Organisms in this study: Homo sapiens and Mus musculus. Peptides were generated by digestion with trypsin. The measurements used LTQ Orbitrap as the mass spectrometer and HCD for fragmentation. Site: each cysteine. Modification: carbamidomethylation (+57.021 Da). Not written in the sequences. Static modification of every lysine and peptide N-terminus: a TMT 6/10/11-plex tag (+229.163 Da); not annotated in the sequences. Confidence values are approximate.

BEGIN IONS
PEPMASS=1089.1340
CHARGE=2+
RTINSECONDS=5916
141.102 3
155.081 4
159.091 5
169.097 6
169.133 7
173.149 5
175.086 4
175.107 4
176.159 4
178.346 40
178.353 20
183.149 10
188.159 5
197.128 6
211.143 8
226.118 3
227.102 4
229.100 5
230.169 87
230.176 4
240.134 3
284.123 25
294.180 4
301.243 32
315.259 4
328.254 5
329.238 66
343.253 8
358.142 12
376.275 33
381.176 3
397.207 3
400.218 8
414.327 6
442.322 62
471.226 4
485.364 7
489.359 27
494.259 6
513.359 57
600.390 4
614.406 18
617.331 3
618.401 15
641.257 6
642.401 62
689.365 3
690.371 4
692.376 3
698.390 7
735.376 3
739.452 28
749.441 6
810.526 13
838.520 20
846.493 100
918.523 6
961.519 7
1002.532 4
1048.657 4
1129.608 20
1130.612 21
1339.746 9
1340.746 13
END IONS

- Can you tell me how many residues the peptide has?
  The peptide has 16 residues.

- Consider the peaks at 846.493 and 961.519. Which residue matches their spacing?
  Measured gap 115.026 versus residue mass 115.027: a match to aspartate (D).

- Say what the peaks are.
  141.102 -> int PA-CO, 169.097 -> int PA, 169.133 -> int PV-CO, 183.149 -> int PL-CO, 197.128 -> int PV, 211.143 -> int PL, 227.102 -> int EP, 229.100 -> int PM, 230.169 -> cleaved tag, 284.123 -> int PAD, 294.180 -> int PVP, 301.243 -> a1, 329.238 -> b1, 358.142 -> int PME, 376.275 -> y1, 381.176 -> int PADP, 397.207 -> int AEPV, 414.327 -> a2, 442.322 -> b2, 471.226 -> int PMEL, 485.364 -> a3, 489.359 -> y2, 494.259 -> int PLPAD, 513.359 -> b3, 600.390 -> y3-H2O, 614.406 -> a4, 618.401 -> y3, 641.257 -> int PADPME, 642.401 -> b4, 739.452 -> b5, 749.441 -> y4, 810.526 -> a6, 838.520 -> b6, 846.493 -> y5, 961.519 -> y6, 1048.657 -> b8, 1129.608 -> y8, 1130.612 -> y8 isotope, 1339.746 -> y10, 1340.746 -> y10 isotope

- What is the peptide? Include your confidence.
  VLAEPVPLPADPMELK
Confidence in the match: 99%

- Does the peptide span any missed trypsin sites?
  Missed sites: 0.

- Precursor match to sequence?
  The mass error is -2.2 ppm, as the calculated m/z is 1089.1364.

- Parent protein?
  Surfeit locus protein 1 (SURF1, Q15526, Homo sapiens), residues 98 to 113.

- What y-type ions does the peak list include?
  y1, y2, y3, y4, y5, y6, y8 and y10.